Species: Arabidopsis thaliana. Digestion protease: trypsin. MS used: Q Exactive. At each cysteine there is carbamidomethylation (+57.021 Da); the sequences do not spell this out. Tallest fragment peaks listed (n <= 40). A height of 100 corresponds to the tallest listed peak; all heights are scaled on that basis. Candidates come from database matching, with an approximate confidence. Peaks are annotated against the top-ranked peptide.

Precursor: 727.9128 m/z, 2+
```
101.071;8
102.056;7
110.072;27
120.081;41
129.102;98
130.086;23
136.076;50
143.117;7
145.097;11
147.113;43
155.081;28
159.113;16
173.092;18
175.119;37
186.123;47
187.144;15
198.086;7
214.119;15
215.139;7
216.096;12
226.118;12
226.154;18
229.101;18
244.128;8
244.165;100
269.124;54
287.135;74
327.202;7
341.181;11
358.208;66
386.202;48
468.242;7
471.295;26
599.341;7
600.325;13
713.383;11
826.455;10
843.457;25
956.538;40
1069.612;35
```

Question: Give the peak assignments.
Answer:
244.165 → y2
129.102 → y1-18
287.135 → b3
358.208 → y3
269.124 → b3-18
386.202 → b4
186.123 → internal NV-28
147.113 → y1
956.538 → y8
155.081 → b2-18
471.295 → y4
843.457 → y7
130.086 → y1-17
173.092 → b2
226.154 → y2-18
214.119 → internal NV
216.096 → internal TN
145.097 → a2
341.181 → y3-17
244.128 → internal DK
327.202 → internal NVL
102.056 → Imm-E
198.086 → internal TN-18

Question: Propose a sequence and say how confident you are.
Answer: ATNVLLDKELNPK (almost certain)